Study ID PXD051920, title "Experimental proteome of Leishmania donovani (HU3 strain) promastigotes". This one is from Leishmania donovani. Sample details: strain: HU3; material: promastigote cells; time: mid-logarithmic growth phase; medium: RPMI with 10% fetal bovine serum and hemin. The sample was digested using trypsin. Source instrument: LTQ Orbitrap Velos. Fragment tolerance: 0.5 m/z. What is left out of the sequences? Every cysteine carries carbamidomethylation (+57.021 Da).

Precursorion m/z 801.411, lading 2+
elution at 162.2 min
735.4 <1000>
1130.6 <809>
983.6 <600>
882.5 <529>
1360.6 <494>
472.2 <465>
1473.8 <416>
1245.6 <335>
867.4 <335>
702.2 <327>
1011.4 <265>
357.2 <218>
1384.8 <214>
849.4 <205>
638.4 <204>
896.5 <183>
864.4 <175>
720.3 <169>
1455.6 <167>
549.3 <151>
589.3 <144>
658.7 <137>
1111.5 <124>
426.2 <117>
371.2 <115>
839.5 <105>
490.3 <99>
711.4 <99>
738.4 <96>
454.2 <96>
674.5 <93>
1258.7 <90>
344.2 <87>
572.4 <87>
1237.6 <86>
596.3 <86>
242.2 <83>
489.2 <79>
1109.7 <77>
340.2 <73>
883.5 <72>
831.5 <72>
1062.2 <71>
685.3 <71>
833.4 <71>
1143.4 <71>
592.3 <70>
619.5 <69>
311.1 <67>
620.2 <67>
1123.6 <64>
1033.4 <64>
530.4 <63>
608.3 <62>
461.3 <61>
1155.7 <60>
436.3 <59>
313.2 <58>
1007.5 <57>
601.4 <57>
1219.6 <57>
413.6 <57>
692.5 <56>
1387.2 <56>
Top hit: KLDDFTFPCLFAK
Chance of being right: 99%
Not ruled out: n/a
PTMs: only the fixed ones
Chemical formula: C76H112N16O20S
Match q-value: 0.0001
Measured neutral mass: 1600.807 Da
Residues whose order the peaks leave open: C9-L10
Identified fragments:
  242.2 b2
  340.2 b3-NH3
  357.2 b3
  454.2 b4-H2O
  461.3 y4-NH3
  472.2 b4
  601.4 b5-H2O
  638.4 y5
  692.5 a6
  720.3 b6
  735.4 y6
  849.4 b7-H2O
  864.4 y7-H2O
  867.4 b7
  882.5 y7
  883.5 y7 isotope
  983.6 y8
  1130.6 y9
  1219.6 b10-H2O
  1237.6 b10
  1245.6 y10
  1360.6 y11
  1384.8 b11
  1455.6 b12
  1473.8 y12